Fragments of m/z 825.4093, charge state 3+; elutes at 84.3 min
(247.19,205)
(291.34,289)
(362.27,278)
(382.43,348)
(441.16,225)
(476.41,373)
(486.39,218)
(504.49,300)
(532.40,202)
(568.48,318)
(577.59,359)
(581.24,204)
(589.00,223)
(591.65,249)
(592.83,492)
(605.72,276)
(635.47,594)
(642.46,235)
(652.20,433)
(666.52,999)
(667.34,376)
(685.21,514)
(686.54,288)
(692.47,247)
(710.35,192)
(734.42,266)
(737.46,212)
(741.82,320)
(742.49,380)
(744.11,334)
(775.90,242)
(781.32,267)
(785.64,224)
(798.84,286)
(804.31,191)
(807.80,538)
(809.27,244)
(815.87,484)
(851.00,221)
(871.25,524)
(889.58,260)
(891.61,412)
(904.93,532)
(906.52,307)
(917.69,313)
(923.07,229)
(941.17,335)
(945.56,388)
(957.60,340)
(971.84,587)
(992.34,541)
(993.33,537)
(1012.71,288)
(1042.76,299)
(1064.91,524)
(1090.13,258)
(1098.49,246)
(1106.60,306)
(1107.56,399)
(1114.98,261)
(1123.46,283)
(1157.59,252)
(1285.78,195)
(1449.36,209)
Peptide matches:
#1 FVDGLMIHSGDPVNYYVDTAVR[Label:13C(6)], very high
Theoretical neutral mass: 2473.2043 Da; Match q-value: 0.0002; Organism: Mus musculus; Order not fixed by the main ion series: F1-V2, G4-L5, I7-H8, S9-D11, V17-A20, V21-R22
Annotated peaks:
| m/z | ion |
|---|---|
| 247.19 | b2+ |
| 362.27 | b3+ |
| 532.40 | b5+ |
| 635.47 | b12++ |
| 652.20 | y11++ |
| 666.52 | y6+ |
| 667.34 | y6+ 13C |
| 685.21 | b13++ |
| 741.82 | b14++ |
| 781.32 | y14++ |
| 904.93 | b16++ |
| 906.52 | y16++ |
| 945.56 | b17-H2O++ |
| 971.84 | y17++ |
| 992.34 | y8+ |
| 1098.49 | b20++ |
| 1106.60 | y9+ |
| 1114.98 | y20++ |

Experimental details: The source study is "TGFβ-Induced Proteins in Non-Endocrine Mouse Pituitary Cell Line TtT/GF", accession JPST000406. Sample species: Mus musculus. Sample conditions: strain: TtT/GF; material: cultured cells; silac mix: vehicle (light) and TGFβ (heavy); fraction: fraction 3. The proteins were cleaved with trypsin. Run on LTQ Orbitrap. Fragment tolerance: 0.5 m/z.